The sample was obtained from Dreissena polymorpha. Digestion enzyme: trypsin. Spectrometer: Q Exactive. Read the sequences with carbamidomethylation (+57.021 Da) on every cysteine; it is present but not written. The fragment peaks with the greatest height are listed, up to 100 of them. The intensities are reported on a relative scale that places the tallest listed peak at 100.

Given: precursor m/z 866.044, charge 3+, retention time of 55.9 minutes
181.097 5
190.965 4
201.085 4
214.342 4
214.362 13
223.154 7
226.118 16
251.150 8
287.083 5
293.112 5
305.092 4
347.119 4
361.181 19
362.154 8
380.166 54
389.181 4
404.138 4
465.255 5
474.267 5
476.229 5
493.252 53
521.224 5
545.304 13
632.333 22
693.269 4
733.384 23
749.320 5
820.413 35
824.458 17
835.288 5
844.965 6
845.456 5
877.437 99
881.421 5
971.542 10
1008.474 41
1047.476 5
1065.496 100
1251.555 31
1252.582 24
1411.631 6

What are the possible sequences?
NQHIPQYCGSCWGMGSTSALADR
Posterior probability: 0.99

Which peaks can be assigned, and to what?
y3++ = 181.097, internal-HI-CO = 223.154, internal-PQ = 226.118, internal-HI = 251.150, internal-CGS = 305.092, y3 = 361.181, b3-H2O = 362.154, b3 = 380.166, internal-PQY = 389.181, internal-CWG = 404.138, a4 = 465.255, y4 = 474.267, b4-NH3 = 476.229, b4 = 493.252, b8++ = 521.224, y5 = 545.304, y6 = 632.333, internal-PQYCGS = 693.269, y7 = 733.384, y8 = 820.413, y9 = 877.437, b7 = 881.421, y10 = 1008.474, y11-H2O = 1047.476, y11 = 1065.496, y12 = 1251.555, y13 = 1411.631

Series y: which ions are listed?
y3, y4, y5, y6, y7, y8, y9, y10, y11, y12 and y13.